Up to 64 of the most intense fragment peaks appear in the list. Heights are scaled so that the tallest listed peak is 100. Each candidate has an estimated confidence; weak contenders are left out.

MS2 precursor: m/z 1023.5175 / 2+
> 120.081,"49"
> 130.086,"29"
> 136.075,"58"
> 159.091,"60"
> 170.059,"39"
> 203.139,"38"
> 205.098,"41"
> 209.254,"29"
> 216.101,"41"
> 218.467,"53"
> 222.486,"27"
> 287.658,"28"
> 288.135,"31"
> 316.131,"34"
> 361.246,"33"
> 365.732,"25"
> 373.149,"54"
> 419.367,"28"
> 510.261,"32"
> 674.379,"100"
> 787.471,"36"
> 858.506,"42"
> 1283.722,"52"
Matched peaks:
120.08: imm(F)
130.09: y1-NH3+
159.09: imm(W)
205.10: internal GF
288.14: a2+
316.13: b2+
361.25: y3+
373.15: b3+
674.38: y7+
787.47: y8+
858.51: y9+
1283.72: y13+
Interpretation: WEGFGADPSLQAIGGAQTIK
Reliability: good
Mods: none
Formula: C92H140N24O29
Theoretical neutral mass: 2045.0218 Da
Precursor error: -0.7 ppm
Explained intensity: 59%
Bonds covered: 7 of 19
Observed mass: 2045.020 Da

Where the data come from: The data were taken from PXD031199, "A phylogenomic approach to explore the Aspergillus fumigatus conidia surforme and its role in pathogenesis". Experimental condition: material: conidial surface peptides (trypsin shaving); medium: potato dextrose agar. The proteins had been digested by trypsin. Acquisition was done on Q Exactive HF.